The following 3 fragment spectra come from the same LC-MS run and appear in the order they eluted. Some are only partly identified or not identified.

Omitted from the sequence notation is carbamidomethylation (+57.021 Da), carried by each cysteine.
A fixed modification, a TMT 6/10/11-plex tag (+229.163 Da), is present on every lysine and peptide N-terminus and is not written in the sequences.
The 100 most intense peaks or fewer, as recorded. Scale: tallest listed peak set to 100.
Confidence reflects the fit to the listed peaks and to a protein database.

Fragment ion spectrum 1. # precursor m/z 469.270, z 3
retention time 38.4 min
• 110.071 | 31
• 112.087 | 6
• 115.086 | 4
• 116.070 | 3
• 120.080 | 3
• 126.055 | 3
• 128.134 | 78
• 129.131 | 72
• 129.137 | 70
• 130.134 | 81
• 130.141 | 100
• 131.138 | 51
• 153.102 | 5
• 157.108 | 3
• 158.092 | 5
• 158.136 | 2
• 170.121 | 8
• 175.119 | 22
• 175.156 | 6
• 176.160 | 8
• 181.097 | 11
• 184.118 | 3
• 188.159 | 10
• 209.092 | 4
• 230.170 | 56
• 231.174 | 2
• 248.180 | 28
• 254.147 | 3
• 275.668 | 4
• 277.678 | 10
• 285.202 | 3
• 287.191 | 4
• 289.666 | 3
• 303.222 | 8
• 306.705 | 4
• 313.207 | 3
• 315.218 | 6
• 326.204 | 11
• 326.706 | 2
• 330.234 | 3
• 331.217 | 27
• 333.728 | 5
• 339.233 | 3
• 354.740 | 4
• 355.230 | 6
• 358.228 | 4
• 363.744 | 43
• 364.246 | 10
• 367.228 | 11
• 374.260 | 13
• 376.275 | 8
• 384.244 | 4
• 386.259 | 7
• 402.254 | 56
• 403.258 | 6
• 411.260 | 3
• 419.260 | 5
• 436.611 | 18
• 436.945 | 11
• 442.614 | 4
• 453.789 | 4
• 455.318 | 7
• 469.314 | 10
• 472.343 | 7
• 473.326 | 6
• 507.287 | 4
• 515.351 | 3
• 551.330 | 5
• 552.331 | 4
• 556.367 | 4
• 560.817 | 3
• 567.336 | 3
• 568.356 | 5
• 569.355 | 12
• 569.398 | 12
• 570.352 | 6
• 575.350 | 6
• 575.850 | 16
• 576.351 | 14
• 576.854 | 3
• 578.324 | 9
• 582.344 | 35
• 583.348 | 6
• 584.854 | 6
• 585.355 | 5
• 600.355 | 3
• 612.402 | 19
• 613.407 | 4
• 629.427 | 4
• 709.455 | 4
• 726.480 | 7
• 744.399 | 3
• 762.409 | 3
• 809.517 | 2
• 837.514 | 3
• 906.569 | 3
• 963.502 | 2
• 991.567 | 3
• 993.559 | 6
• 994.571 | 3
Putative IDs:
- TAPT[+79.9663]PPKR, 99%
Matched intensity: 68%; From protein: Tyrosine-protein kinase ABL1 (ABL1, P00519); Residues: 610-617; Taxon: Homo sapiens
Assignments: immonium R-NH3 112.087 | tag reporter 128.134 | tag reporter 129.131 | tag reporter 129.137 | tag reporter 130.134 | tag reporter 130.141 | tag reporter 131.138 | y1-H2O+ 157.108 | y1-NH3+ 158.092 | y1+ 175.119 | tag ion 230.170 | tag ion iso1 231.174 | a1+ 303.222 | y3-NH3++ 306.705 | y3++ 315.218 | b1+ 331.217 | y4-NH3++ 355.230 | y4++ 363.744 | y4++ iso1 364.246 | a2+ 374.260 | b2-H2O+ 384.244 | b2+ 402.254 | b2+ iso1 403.258 | p-H3PO4+++ 436.611 | p-H3PO4+++ iso1 436.945 | y6-H3PO4++ 453.789 | y2-NH3+ 515.351 | b4-H3PO4+ 582.344 | b4-H3PO4+ iso1 583.348 | y3-NH3+ 612.402 | y3-NH3+ iso1 613.407 | y3+ 629.427 | y4-NH3+ 709.455 | y4+ 726.480 | y5-H3PO4+ 809.517 | y6-H3PO4+ 906.569

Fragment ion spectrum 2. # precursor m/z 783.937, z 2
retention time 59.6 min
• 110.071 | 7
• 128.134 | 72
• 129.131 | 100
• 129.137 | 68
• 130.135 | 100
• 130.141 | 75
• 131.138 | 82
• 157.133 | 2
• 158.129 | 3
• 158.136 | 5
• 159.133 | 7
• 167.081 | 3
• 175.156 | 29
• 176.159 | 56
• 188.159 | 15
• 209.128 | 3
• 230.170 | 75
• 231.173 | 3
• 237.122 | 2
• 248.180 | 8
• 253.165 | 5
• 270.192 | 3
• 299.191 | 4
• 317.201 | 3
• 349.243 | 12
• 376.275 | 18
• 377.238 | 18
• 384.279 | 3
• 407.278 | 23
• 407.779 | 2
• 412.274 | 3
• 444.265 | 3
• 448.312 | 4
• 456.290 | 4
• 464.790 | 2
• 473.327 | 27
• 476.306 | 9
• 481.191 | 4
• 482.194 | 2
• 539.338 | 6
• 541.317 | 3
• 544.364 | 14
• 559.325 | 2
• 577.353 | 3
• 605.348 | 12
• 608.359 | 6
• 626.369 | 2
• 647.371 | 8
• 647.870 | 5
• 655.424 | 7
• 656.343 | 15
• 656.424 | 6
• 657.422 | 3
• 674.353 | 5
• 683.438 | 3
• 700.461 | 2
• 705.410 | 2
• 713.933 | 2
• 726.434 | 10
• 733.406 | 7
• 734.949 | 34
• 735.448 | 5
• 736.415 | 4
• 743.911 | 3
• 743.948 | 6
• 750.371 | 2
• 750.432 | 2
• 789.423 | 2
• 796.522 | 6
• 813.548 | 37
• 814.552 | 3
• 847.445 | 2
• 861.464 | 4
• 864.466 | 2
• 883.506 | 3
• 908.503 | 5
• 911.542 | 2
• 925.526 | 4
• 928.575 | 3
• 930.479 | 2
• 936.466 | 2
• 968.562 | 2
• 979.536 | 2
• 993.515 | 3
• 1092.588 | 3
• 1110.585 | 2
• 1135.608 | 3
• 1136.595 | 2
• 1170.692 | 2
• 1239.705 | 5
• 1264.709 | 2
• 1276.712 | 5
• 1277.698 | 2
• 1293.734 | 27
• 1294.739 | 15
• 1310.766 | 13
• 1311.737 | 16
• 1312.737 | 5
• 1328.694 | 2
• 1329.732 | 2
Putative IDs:
- S[+79.9663]LEDLRAPK, 99%
Matched intensity: 64%; From protein: DENN domain-containing protein 1A (DENND1A, Q8TEH3); Residues: 592-600; Taxon: Homo sapiens
Assignments: tag reporter 128.134 | tag reporter 129.131 | tag reporter 129.137 | tag reporter 130.135 | tag reporter 130.141 | tag reporter 131.138 | tag ion 230.170 | tag ion iso1 231.173 | y1+ 376.275 | y5++ 407.278 | y5++ iso1 407.779 | b2-H3PO4+ 412.274 | y6++ 464.790 | y2+ 473.327 | b3-H3PO4+ 541.317 | y3+ 544.364 | b4-H3PO4+ 656.343 | y4-NH3+ 683.438 | y4+ 700.461 | p-H3PO4++ 734.949 | p-H3PO4++ iso1 735.448 | y5-NH3+ 796.522 | y5+ 813.548 | y5+ iso1 814.552 | y6-NH3+ 911.542 | b6-H3PO4+ 925.526 | y6+ 928.575 | y8+ 1170.692

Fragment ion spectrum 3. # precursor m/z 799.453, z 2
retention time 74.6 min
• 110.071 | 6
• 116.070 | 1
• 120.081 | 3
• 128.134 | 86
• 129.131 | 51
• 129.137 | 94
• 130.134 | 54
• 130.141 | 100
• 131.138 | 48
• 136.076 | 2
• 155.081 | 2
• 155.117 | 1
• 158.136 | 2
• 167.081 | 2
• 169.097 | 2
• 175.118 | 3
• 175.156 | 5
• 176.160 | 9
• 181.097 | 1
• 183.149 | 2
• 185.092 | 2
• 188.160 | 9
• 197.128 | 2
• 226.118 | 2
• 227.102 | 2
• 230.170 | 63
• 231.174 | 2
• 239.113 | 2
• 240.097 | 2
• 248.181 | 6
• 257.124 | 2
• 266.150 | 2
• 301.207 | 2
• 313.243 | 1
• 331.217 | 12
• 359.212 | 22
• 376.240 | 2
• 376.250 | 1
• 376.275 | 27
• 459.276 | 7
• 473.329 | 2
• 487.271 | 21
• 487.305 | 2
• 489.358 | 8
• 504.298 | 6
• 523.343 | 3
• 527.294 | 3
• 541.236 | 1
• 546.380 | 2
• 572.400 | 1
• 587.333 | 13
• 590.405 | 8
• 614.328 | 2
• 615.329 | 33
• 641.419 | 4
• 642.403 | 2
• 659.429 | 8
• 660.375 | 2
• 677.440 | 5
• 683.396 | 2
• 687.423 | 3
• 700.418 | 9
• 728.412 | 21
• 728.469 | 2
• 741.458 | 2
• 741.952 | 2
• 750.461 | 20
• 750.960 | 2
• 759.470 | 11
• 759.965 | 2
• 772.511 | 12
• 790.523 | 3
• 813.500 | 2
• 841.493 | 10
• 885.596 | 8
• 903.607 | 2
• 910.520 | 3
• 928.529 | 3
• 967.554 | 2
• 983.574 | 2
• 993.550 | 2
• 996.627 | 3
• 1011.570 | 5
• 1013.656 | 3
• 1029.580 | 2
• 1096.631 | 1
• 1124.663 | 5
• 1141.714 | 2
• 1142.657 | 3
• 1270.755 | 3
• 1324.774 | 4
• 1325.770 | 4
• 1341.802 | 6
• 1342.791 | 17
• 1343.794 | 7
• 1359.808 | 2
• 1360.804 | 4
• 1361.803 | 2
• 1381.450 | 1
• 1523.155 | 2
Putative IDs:
- EQQLLS[+79.9663]TLK, 75%
- EQQLLST[+79.9663]LK, 20%
The peaks do not settle the modification site.
From protein: Chromosome-associated kinesin KIF4A (KIF4A, O95239); Residues: 956-964; Taxon: Homo sapiens
Assignments (first sequence): tag reporter 128.134 | tag reporter 129.131 | tag reporter 129.137 | tag reporter 130.134 | tag reporter 130.141 | tag reporter 131.138 | tag ion 230.170 | tag ion iso1 231.174 | int QQ 257.124 | a1+ 331.217 | b1+ 359.212 | y1+ 376.275 | a2+ 459.276 | b2+ 487.271 | y2+ 489.358 | y3-H2O+ 572.400 | a3+ 587.333 | y3+ 590.405 | b3+ 615.329 | y4-H3PO4+ 659.429 | a4+ 700.418 | b4+ 728.412 | p-H3PO4++ 750.461 | p-H3PO4++ iso1 750.960 | y5-H3PO4+ 772.511 | a5+ 813.500 | b5+ 841.493 | y6-H3PO4+ 885.596 | b6-H3PO4+ 910.520 | y6+ 983.574 | b7-H3PO4+ 1011.570 | y7-H3PO4+ 1013.656 | y8-H3PO4+ 1141.714

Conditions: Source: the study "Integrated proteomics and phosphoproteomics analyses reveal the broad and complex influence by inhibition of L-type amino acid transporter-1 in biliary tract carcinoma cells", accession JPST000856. The sample originates from Homo sapiens. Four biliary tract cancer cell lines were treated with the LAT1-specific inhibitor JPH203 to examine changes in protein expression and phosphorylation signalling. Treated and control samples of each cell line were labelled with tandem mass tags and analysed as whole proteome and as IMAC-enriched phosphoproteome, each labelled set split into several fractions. Recorded for this sample: strain: KKU-100; material: biliary tract cancer cells; extract: IMAC phosphopeptide enrichment. Protease: trypsin. MS instrument: Q Exactive.